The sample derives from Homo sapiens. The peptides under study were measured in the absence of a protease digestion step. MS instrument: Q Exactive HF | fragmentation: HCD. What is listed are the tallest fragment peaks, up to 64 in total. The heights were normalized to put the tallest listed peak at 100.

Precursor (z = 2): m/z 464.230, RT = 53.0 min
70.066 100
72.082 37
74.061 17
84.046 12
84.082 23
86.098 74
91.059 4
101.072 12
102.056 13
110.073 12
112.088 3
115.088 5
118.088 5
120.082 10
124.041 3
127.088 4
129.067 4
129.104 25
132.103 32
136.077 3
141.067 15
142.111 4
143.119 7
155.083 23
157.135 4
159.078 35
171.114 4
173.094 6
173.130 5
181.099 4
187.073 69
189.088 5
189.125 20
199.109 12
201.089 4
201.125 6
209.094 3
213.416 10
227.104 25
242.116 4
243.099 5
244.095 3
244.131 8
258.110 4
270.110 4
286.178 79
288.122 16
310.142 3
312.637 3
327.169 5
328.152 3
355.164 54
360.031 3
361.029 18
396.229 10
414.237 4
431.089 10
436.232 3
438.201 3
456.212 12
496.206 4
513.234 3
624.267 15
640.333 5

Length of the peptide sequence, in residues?
9 residues long.

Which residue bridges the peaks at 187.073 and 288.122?
Subtraction gives 101.049, which matches the residue mass of threonine (T) (101.048).

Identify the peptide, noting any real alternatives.
GETPEQPGL (confidence 0.99)

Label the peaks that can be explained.
70.07 [Imm-P], 286.18 [y3], 86.10 [Imm-L/I], 187.07 [b2], 355.16 [internal PEQ], 159.08 [a2], 132.10 [y1], 227.10 [internal PE], 155.08 [internal PG], 189.13 [y2], 74.06 [Imm-T], 288.12 [b3], 624.27 [b6-H2O], 102.06 [Imm-E], 199.11 [internal TP], 456.21 [internal TPEQ], 101.07 [Imm-Q], 84.05 [Imm-E-H2O], 396.23 [y4-H2O], 640.33 [y6], 181.10 [internal TP-H2O], 127.09 [internal PG-CO], 414.24 [y4], 258.11 [internal EQ], 171.11 [y2-H2O], 270.11 [b3-H2O], 496.21 [b5-H2O], 209.09 [internal PE-H2O], 310.14 [internal ETP-H2O], 328.15 [internal ETP]

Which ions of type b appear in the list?
b2 and b3.